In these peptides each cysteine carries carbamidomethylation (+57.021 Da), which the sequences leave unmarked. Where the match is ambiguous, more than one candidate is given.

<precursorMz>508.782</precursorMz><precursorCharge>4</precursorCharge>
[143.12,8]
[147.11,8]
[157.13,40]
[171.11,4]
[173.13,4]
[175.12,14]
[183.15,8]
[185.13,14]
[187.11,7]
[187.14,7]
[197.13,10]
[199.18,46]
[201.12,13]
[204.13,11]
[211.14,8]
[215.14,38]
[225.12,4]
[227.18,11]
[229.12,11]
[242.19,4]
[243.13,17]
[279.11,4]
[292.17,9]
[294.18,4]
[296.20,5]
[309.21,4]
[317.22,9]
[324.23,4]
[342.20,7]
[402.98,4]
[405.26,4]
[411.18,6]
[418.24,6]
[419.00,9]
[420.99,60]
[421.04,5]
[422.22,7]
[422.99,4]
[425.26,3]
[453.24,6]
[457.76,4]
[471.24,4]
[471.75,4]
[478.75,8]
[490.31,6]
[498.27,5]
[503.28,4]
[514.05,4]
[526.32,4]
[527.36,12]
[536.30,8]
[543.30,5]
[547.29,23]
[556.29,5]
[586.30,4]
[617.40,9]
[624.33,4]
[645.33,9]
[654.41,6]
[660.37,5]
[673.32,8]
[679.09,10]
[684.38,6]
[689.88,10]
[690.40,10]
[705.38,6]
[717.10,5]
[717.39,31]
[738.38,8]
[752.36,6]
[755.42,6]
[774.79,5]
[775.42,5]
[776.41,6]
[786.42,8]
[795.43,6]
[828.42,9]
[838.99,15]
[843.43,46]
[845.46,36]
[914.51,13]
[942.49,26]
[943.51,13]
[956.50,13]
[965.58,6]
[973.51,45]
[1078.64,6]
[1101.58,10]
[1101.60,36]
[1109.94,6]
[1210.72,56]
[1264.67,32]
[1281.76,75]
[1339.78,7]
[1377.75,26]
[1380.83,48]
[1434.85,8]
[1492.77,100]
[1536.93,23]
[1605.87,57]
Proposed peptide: ALELIDLYKQQGIEKDR
Est. probability: 99%
Other possibilities: none
Modifications: none
Molecular formula: C90H150N24O29
Calculated monoisotopic mass: 2031.1001 Da
Explained intensity: 36%
Bond coverage: 13 of 16
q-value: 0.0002
Protein: Transaldolase (TAL1, Q5A017)
Location: 114-130
Precursor neutral mass: 2031.099 Da
Peak labels: {"157.13": "a2", "175.12": "y1", "185.13": "b2", "342.20": "internal LID", "418.24": "y3", "422.22": "y10³⁺", "478.75": "y8-NH3²⁺", "498.27": "y12³⁺", "547.29": "y4", "624.33": "y10-NH3²⁺", "660.37": "y5", "717.39": "y6", "738.38": "y12-NH3²⁺", "828.42": "y7-NH3", "845.46": "y7", "973.51": "y8", "1101.60": "y9", "1264.67": "y10", "1377.75": "y11", "1492.77": "y12", "1605.87": "y13"}

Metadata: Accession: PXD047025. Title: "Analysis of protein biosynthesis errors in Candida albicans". The sample was obtained from Candida albicans. Experimental condition: strain: T0; genotype: wild type; material: cells; medium: YPD; time: exponential phase (OD 1.0-1.5). The proteins were cleaved with trypsin. For these measurements the instrument was Q Exactive.